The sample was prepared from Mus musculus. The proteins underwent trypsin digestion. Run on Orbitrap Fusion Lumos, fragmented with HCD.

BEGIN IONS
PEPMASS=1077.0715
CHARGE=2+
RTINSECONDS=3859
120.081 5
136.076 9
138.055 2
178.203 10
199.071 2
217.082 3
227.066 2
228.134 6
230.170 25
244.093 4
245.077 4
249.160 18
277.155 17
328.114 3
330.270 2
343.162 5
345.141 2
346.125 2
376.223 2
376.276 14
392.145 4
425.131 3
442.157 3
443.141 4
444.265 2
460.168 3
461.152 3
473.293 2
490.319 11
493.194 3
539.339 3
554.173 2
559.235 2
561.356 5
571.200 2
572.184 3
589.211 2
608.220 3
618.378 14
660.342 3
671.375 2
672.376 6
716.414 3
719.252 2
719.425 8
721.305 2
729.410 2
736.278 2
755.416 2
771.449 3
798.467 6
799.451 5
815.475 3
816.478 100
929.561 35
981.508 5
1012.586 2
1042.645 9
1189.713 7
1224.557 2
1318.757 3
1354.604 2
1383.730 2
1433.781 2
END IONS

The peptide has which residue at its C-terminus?
That is lysine (K).

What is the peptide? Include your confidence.
YLVQDTDEFILPTGANK(tmt) (99%)

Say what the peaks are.
816.478 y6+ | 929.561 y7+ | 230.170 intact tag | 249.160 a2+ | 277.155 b2+ | 376.276 y1+ | 618.378 y4+ | 490.319 y2+ | 136.076 imm(Y) | 1042.645 y8+ | 719.425 y5+ | 1189.713 y9+ | 798.467 y6-H2O+ | 228.134 int VQ | 799.451 y6-NH3+ | 120.081 imm(F) | 343.162 int VQD | 561.356 y3+ | 392.145 int DEF | 244.093 int QD | 245.077 int DE | 328.114 int TDE-H2O | 217.082 int DT | 461.152 int DTDE | 460.168 int QDTD | 493.194 int TDEF | 1318.757 y10+ | 346.125 int TDE | 376.223 b3+ | 199.071 int DT-H2O | 345.141 int QDT | 227.066 int DE-H2O | 1433.781 y11+ | 473.293 y2-NH3+

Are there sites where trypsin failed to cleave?
Zero.

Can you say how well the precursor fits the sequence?
Calculation gives m/z 1077.0700, hence an error of +1.4 ppm.